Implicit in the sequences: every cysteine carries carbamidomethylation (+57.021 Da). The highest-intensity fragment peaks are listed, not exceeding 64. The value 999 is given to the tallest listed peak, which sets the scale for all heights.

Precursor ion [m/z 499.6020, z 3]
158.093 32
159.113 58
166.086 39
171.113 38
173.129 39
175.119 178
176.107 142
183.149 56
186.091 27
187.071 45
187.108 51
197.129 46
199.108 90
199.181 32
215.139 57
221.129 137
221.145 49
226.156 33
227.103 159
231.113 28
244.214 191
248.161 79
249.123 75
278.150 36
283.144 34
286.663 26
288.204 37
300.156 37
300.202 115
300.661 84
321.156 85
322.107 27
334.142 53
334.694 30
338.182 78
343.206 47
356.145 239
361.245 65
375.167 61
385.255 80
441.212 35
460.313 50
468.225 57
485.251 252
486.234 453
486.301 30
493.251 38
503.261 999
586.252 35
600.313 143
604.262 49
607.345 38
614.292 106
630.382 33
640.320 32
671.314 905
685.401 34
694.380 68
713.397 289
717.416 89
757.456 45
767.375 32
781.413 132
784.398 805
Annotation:
y(1): 175.119
y(2): 338.182
y(3): 485.251
y(4): 614.292
y(5): 671.314
y(6): 784.398
b(2): 226.156
b(4): 503.261
b(5): 600.313
b(5)(2+): 300.661
b(6): 713.397
y(1)-17: 158.093
y(2)-17: 321.156
y(3)-17: 468.225
y(6)-17: 767.375
b(4)-17: 486.234
a(6): 685.401
int LG: 171.113
int GE: 187.071
int LGE: 300.156
int GEF: 334.142
int PYN: 375.167
Sequences that fit:
1. KPYNPLLGEFYR	confident, 99%
Mods: none
Chemical formula: C72H105N17O18
Neutral mass: 1495.784 Da
Residues whose order the peaks leave open: K1-P2, Y3-N4
Probably co-isolated: FTPEEISSM(ox)VLTK/3 at m/z 499.92, with y(2) 248.161, b(2) 249.123, y(3) 361.245, y(4) 460.313, b(5) 604.262, y(5) 607.345, y(6) 694.380, y(7) 781.413

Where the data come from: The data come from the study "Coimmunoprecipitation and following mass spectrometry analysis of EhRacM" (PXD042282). Origin (species): Entamoeba histolytica HM-1:IMSS. Conditions of this sample: strain: HM-1:IMSS; material: trophozoites; genotype: empty vector (pEhEx-HA mock); treatment: DSP crosslinking; medium: BIS medium; extract: anti-HA co-immunoprecipitation eluate. The digest was prepared with trypsin. Instrument = Orbitrap Fusion Lumos.